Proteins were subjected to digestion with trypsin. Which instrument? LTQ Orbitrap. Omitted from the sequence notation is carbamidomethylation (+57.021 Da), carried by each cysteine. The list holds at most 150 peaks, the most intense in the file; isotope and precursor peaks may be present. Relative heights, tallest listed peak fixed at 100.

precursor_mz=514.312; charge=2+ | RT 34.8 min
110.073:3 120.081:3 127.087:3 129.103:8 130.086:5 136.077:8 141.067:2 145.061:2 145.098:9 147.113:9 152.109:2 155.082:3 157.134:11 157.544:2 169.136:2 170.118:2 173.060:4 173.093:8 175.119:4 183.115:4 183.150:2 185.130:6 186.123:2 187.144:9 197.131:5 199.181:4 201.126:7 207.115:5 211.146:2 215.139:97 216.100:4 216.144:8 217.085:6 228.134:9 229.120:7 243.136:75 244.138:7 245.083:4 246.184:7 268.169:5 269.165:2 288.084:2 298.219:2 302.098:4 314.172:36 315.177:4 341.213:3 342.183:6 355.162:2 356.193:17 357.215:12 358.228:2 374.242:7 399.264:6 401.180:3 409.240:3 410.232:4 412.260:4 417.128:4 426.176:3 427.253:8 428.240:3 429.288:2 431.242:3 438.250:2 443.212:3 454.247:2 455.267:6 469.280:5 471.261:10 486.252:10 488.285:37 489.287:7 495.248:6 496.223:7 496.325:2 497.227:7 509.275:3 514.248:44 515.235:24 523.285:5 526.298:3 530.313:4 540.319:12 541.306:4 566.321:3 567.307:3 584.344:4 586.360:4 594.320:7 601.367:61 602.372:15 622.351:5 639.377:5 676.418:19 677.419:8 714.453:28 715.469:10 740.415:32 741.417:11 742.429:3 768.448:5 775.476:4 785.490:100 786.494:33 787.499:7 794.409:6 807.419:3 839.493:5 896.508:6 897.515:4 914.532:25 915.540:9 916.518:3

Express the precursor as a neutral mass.
Neutral mass: 1026.609 Da; formula: (m/z − 1.00728) × 2.

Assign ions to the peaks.
147.113 y(1), 246.184 y(2), 374.242 y(3), 488.285 y(4), 601.367 y(5), 714.453 y(6), 785.490 y(7), 914.532 y(8), 243.136 b(2), 314.172 b(3), 427.253 b(4), 129.103 y(1)-H2O, 130.086 y(1)-NH3, 357.215 y(3)-NH3, 471.261 y(4)-NH3, 584.344 y(5)-NH3, 409.240 b(4)-H2O, 215.139 a(2), 399.264 a(4), 157.134 int AI-CO, 185.130 int AI, 228.134 int IN, 356.193 int INQ, 412.260 int AIIN, 469.280 int IINQ, 216.144 a(2) isotope, 244.138 b(2) isotope, 315.177 b(3) isotope, 489.287 y(4) isotope, 602.372 y(5) isotope, 786.494 y(7) isotope, 787.499 y(7) 2nd isotope, 915.540 y(8) isotope

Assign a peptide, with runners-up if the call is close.
LEAIINQVK (confidence 99%)

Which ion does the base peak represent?
What appears at m/z 785.490 is y(7), namely the last 7 residues (AIINQVK), charge 1+.

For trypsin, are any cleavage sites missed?
Zero missed sites.

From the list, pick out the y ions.
y1, y2, y3, y4, y5, y6, y7 and y8.

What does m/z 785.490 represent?
That's y(7) at m/z 785.490, in other words the last 7 residues (AIINQVK), charge 1+.